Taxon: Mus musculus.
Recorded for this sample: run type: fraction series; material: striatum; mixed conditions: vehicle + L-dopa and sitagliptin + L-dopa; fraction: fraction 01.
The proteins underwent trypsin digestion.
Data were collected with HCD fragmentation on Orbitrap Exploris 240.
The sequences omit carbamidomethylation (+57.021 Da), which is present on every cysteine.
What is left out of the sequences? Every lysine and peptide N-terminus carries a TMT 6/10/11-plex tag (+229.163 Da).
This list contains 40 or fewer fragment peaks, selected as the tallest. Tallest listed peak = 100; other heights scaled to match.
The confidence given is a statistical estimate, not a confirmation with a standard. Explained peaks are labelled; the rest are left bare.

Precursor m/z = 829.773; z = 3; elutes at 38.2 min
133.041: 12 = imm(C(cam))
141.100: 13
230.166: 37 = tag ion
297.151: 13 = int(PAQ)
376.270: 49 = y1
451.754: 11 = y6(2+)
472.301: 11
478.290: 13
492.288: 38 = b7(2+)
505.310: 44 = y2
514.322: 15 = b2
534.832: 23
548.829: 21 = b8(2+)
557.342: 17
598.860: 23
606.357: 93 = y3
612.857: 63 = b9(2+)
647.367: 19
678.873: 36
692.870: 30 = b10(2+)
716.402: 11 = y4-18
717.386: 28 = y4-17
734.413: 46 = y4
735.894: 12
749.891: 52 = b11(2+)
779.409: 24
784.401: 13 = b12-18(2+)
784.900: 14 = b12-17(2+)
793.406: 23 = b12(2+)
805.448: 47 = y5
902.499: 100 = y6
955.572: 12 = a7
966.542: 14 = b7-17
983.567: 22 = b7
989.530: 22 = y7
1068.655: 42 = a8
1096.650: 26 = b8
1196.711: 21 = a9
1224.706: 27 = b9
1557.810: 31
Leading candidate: QRPLTASLQCNSPAQTEK
How sure: almost certain
Elemental formula: C99[13C]8H181N29[15N]2O34S | Cleavages seen: 12 of 17 | Protein match: CGG triplet repeat-binding protein 1 (Cggbp1, Q8BHG9) | Protein positions: 83-100 | Precursor neutral mass: 2486.297 Da